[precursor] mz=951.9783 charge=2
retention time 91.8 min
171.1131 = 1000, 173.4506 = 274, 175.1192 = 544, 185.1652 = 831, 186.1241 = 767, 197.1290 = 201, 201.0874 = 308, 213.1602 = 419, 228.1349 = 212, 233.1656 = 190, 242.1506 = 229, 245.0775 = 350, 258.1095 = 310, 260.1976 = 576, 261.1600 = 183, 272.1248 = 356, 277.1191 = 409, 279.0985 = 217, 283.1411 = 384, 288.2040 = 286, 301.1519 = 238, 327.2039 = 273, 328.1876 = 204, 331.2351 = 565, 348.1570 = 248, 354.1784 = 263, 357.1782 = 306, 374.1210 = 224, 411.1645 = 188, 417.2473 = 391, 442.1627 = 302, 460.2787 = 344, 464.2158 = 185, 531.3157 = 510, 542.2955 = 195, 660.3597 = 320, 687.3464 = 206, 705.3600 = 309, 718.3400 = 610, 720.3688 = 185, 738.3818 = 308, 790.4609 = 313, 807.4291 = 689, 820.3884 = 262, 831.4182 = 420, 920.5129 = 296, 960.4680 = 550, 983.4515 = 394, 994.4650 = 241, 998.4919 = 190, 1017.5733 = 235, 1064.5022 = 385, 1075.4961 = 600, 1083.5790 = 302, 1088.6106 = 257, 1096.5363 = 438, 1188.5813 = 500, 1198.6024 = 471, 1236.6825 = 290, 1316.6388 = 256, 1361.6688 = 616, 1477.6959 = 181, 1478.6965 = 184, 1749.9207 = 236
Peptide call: VAADGKYDYIFEAEALK, probability 0.99
Modifications: none
Precursor error: +0.5 ppm
Share of listed intensity explained: 44%
Bonds covered: 13 of 16
Taxon: Fusobacterium nucleatum
Annotated peaks: [(171.1131, "b2"), (242.1506, "b3"), (258.1095, "int. AAD"), (260.1976, "y2"), (272.1248, "int. AEA"), (301.1519, "int. DGK"), (331.2351, "y3"), (348.1570, "int. FEA"), (357.1782, "b4"), (442.1627, "int. YDY"), (460.2787, "y4"), (464.2158, "int. DGKY"), (531.3157, "y5"), (542.2955, "b6"), (660.3597, "y6"), (687.3464, "b7-18"), (705.3600, "b7"), (807.4291, "y7"), (820.3884, "b8"), (831.4182, "y14^2"), (920.5129, "y8"), (983.4515, "b9"), (1083.5790, "y9"), (1096.5363, "b10"), (1198.6024, "y10"), (1361.6688, "y11")]

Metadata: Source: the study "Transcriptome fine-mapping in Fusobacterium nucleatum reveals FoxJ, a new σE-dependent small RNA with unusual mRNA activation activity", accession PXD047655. Species sampled: Fusobacterium nucleatum subsp. nucleatum ATCC 23726. Conditions of this sample: strain: ATCC 23726; material: cells; genome: NZ_CP028109.1. Protease for the digest: trypsin. How were the spectra acquired? On Orbitrap Fusion, using HCD.